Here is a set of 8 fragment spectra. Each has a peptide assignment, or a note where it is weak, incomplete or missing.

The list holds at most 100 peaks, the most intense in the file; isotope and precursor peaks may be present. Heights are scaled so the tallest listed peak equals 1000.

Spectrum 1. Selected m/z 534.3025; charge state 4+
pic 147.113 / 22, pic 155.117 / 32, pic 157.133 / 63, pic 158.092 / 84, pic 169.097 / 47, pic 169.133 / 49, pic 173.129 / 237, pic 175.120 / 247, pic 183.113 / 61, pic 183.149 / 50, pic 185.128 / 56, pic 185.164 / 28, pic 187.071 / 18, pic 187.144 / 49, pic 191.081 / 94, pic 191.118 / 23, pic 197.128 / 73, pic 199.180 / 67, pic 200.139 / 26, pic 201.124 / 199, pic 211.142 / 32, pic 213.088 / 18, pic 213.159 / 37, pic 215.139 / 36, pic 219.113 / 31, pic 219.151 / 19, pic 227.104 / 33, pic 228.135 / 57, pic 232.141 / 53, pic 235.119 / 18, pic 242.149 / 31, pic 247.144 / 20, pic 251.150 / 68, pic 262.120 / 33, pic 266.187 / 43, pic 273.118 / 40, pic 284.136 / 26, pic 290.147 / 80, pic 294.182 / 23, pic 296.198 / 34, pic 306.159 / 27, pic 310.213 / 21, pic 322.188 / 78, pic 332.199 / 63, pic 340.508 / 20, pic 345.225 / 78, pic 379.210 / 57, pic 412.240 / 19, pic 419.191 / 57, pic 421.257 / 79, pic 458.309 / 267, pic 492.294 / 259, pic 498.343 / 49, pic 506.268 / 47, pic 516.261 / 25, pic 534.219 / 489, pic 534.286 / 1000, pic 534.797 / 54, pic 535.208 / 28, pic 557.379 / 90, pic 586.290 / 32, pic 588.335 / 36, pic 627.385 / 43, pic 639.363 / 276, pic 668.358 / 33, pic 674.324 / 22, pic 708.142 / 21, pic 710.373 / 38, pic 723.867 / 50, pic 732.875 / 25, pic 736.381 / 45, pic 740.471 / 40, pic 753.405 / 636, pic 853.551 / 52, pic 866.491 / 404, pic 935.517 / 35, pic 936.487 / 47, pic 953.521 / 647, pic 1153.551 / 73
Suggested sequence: no peptide assigned
Neutral mass: 2133.181 Da

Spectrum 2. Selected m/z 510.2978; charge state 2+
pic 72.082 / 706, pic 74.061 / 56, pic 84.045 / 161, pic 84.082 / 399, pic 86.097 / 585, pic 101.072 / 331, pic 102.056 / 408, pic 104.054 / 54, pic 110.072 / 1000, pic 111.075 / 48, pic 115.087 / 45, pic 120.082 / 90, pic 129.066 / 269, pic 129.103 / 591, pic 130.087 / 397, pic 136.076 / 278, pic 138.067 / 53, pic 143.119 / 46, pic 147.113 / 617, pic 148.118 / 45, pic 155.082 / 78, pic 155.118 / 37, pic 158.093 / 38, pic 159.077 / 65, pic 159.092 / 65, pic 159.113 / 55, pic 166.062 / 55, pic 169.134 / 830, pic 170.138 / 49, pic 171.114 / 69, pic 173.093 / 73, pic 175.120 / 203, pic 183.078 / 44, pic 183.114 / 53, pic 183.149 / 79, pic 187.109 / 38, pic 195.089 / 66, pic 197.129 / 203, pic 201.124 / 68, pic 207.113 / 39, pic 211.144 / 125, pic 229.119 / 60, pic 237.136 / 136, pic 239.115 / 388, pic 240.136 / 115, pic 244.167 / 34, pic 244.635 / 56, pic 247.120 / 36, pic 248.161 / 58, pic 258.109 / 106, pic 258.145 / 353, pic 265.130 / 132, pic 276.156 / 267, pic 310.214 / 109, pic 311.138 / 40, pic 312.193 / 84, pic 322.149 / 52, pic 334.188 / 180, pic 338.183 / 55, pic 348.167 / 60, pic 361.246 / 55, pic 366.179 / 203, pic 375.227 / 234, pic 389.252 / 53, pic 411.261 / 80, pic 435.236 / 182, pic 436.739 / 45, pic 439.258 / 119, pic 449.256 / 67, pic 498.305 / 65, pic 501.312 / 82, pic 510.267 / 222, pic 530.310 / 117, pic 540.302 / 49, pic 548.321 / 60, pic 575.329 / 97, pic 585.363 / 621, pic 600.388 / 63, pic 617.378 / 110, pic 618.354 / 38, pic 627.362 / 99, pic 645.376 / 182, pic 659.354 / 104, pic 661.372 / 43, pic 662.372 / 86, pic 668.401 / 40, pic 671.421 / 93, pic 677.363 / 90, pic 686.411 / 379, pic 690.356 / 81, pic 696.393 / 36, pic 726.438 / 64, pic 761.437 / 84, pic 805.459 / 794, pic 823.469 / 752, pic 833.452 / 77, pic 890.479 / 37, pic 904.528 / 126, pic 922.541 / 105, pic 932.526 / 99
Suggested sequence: not identified
Neutral mass: 1018.581 Da

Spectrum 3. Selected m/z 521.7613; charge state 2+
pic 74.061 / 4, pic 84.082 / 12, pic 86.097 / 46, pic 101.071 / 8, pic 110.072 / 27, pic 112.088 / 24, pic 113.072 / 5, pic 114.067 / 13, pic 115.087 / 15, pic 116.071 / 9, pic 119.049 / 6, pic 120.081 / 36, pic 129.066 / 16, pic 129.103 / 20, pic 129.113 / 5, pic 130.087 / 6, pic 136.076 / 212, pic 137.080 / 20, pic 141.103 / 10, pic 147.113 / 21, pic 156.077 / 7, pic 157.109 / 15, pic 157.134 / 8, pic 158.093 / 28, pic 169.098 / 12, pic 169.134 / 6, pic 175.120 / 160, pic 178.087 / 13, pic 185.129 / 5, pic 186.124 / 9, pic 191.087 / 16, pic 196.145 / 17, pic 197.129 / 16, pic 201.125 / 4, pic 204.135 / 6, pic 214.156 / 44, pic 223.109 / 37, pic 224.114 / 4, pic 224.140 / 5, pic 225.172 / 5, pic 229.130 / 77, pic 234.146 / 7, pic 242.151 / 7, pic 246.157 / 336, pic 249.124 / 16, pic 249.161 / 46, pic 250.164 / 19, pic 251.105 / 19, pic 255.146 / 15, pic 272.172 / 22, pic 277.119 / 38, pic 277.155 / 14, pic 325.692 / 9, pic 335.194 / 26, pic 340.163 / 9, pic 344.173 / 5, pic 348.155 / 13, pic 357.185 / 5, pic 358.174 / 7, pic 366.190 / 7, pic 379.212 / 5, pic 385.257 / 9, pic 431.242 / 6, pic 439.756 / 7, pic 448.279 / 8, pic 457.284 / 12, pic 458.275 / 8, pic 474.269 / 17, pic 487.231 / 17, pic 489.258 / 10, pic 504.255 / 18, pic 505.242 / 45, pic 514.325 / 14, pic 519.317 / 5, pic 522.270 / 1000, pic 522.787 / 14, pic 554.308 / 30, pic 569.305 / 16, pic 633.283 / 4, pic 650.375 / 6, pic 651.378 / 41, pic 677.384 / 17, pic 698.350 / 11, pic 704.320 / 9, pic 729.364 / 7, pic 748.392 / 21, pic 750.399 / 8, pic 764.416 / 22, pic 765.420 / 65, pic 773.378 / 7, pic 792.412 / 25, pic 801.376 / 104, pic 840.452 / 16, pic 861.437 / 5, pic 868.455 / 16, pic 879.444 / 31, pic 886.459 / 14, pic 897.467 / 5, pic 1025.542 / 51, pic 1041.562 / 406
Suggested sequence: YSDGTAITSK, probable
Explained intensity: 14%
Cleavages seen: 8 of 9
Neutral mass: 1041.508 Da
Stretches of unproven order: G4-T5
Ion assignments: y1 = 147.113; y2 = 234.146; y3 = 335.194; y4 = 448.279; y5 = 519.317; y7 = 677.384; y8 = 792.412; y9 = 879.444; b2 = 251.105; y1-18 = 129.103; y1-17 = 130.087; y9-18 = 861.437; a2 = 223.109; imm(T) = 74.061; imm(K-17) = 84.082; imm(L/I) = 86.097; imm(Y) = 136.076; imm(Y) 13C = 137.080; a2 13C = 224.114

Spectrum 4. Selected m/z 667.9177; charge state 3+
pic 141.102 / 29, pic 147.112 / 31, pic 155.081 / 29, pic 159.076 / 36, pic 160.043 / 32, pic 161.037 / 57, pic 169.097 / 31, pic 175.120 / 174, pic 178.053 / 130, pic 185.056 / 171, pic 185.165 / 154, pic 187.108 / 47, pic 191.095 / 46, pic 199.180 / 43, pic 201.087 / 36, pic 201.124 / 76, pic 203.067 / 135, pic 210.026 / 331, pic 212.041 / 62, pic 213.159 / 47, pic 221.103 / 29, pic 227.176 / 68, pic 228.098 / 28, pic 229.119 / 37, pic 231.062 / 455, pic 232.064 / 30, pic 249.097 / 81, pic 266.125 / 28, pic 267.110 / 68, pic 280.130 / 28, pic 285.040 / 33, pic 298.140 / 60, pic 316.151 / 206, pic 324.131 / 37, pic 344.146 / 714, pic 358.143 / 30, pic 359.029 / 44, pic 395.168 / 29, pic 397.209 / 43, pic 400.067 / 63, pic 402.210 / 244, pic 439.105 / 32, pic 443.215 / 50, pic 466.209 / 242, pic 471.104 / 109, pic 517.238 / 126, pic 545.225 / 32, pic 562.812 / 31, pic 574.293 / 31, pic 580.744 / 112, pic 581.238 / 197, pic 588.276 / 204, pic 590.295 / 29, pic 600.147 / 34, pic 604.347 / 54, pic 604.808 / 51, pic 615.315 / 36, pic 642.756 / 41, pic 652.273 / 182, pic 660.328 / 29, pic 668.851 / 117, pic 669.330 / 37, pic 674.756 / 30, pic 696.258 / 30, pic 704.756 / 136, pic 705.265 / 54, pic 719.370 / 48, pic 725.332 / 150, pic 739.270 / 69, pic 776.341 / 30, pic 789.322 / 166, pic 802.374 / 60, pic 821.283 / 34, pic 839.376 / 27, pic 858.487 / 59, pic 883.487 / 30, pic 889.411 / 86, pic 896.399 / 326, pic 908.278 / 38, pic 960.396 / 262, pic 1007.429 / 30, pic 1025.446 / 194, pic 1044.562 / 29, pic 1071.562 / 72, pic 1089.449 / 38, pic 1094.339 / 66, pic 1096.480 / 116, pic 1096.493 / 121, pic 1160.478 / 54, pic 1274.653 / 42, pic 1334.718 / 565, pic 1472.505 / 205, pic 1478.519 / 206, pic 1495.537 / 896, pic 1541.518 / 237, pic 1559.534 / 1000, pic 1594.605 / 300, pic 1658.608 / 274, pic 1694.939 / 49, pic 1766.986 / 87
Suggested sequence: not identified
Neutral mass: 2000.731 Da

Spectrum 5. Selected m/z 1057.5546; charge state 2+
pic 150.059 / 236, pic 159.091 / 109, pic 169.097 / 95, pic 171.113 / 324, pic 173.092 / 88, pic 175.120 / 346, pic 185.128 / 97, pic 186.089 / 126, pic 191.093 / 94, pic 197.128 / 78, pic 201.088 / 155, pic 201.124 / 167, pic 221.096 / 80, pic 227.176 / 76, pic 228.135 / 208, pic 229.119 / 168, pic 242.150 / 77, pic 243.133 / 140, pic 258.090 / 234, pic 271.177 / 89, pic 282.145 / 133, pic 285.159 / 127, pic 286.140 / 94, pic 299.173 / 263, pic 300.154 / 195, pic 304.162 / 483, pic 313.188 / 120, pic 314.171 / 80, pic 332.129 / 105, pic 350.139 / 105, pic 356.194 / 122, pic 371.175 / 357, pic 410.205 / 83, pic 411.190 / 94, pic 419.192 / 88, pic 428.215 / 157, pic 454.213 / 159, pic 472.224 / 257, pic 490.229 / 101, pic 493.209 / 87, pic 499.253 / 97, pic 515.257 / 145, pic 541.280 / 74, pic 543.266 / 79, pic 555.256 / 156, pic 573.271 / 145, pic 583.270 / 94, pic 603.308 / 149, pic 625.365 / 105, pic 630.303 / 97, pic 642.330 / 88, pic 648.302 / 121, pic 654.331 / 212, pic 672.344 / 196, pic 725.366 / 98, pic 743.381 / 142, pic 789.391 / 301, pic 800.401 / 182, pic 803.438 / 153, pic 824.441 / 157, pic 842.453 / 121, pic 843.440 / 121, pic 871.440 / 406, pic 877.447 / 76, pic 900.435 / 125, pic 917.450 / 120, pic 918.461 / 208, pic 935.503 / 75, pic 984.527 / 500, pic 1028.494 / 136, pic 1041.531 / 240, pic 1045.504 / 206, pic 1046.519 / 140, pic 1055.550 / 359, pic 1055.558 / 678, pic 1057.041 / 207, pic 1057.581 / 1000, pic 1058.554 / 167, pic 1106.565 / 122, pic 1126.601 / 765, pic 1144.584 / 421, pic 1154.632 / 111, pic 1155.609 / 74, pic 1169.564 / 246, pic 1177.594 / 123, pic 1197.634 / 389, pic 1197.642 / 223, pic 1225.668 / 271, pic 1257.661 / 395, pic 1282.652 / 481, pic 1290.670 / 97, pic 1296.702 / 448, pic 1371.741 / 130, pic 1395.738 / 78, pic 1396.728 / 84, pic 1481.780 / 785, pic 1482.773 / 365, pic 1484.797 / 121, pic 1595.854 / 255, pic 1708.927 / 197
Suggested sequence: LADALSTAVRAGTGGAGEGGARR, likely
Neutral mass: 2113.095 Da
Ion assignments: y1 = 175.120; y12 = 1045.504; y15 = 1371.741; b2 = 185.128; b3 = 300.154; b7 = 672.344; b8 = 743.381; b9 = 842.453; b12 = 1126.601; y12-17 = 1028.494; b3-18 = 282.145; b7-18 = 654.331; b8-18 = 725.366; b9-18 = 824.441; b16-17 = 1395.738

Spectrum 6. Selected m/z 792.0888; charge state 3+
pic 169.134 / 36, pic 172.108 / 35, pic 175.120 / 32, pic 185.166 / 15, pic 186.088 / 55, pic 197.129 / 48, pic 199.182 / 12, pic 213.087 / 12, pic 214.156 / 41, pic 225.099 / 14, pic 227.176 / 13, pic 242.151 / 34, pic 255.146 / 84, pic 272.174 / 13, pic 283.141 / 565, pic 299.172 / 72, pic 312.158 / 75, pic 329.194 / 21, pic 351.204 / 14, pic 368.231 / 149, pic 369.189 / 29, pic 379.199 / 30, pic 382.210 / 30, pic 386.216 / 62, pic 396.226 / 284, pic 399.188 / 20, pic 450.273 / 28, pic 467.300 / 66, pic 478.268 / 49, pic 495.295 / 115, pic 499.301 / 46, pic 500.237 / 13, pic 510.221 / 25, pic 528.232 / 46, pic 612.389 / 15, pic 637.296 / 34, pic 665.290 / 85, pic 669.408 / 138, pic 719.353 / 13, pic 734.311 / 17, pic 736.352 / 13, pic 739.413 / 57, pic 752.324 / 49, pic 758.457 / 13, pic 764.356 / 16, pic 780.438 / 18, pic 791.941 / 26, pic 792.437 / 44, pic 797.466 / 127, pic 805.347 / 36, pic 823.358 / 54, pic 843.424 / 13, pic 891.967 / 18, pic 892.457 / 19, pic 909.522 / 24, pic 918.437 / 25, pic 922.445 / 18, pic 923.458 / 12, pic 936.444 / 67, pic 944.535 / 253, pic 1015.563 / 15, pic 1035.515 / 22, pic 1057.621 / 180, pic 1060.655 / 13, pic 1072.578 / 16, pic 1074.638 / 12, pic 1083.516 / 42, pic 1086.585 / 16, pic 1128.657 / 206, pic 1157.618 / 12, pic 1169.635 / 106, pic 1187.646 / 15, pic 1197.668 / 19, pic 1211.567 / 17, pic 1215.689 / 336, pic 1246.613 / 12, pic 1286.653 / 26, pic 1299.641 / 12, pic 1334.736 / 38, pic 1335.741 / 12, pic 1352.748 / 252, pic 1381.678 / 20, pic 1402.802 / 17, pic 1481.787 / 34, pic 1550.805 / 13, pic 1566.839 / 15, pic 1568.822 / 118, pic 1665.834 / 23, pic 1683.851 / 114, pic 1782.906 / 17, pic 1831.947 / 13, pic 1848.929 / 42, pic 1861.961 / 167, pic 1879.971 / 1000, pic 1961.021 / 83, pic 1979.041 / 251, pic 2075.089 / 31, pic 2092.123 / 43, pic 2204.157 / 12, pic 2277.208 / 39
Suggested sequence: not identified
Neutral mass: 2373.245 Da

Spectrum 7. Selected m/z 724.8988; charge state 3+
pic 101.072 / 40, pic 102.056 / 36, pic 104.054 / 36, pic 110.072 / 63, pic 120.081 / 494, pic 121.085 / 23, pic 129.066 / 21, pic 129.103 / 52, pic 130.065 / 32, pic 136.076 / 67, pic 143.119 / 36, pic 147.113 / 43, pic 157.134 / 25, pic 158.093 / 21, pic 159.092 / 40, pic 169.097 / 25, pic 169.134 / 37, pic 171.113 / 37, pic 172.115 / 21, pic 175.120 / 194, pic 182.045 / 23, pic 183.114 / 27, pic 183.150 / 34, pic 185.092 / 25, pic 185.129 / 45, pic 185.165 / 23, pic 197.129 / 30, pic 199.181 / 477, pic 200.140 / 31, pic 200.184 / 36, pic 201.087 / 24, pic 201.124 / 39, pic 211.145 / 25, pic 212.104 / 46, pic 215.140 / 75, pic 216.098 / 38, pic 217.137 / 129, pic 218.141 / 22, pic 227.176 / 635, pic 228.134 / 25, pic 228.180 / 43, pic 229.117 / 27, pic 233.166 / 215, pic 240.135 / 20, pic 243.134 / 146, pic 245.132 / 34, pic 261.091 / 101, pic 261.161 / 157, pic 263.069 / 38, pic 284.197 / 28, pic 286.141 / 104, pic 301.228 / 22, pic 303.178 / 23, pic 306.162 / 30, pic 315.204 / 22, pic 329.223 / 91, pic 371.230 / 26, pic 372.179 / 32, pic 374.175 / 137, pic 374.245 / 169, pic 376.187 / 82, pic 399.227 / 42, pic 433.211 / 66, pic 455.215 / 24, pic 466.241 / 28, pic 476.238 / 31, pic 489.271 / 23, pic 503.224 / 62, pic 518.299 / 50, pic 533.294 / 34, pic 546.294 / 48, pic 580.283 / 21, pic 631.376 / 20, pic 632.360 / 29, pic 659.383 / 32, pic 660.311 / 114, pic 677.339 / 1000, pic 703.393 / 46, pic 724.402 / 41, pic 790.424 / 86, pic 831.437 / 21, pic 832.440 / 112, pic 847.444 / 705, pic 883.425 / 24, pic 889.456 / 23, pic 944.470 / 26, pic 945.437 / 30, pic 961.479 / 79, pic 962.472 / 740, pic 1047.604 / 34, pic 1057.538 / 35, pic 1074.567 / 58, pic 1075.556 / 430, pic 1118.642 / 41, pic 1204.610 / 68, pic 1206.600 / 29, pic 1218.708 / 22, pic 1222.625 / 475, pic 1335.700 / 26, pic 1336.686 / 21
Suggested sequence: no reliable match
Neutral mass: 2171.675 Da

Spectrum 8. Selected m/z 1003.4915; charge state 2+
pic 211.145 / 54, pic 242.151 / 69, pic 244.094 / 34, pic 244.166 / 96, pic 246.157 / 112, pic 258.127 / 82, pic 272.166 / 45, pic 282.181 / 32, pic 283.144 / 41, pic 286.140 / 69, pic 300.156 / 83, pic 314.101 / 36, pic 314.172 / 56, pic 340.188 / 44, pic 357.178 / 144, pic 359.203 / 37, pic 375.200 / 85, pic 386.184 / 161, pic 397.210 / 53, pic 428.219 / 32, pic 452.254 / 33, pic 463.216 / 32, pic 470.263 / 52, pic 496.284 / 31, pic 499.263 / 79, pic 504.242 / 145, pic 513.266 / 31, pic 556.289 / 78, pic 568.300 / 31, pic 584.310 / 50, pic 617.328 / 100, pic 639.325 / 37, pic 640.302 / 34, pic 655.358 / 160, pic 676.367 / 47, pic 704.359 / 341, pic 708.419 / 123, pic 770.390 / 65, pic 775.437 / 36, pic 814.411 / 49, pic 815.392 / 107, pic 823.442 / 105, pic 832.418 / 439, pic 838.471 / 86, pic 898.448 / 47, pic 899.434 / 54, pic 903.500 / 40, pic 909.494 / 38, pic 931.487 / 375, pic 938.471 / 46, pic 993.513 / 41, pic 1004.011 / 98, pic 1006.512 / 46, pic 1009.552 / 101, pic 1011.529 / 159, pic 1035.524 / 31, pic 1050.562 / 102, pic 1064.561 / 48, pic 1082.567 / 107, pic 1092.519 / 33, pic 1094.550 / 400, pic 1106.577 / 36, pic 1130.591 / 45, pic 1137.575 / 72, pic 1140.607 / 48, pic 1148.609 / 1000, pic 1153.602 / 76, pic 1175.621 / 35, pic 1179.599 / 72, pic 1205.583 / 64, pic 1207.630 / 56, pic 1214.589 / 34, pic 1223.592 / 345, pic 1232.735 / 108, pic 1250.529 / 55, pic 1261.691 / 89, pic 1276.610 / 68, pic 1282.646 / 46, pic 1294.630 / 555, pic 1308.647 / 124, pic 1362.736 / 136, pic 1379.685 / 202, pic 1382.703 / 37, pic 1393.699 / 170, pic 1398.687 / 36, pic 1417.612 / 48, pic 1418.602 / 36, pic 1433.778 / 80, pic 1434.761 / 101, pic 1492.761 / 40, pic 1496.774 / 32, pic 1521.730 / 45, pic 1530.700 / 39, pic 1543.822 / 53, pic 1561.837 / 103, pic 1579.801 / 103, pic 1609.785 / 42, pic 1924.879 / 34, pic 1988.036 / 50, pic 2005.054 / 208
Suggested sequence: no peptide assigned
Neutral mass: 2004.968 Da

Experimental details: The sample originates from Streptomyces rimosus subsp. rimosus. Digested with trypsin. MS used: Q Exactive HF. Processing: isotope clusters collapsed and converted to charge 1; other peaks left as measured.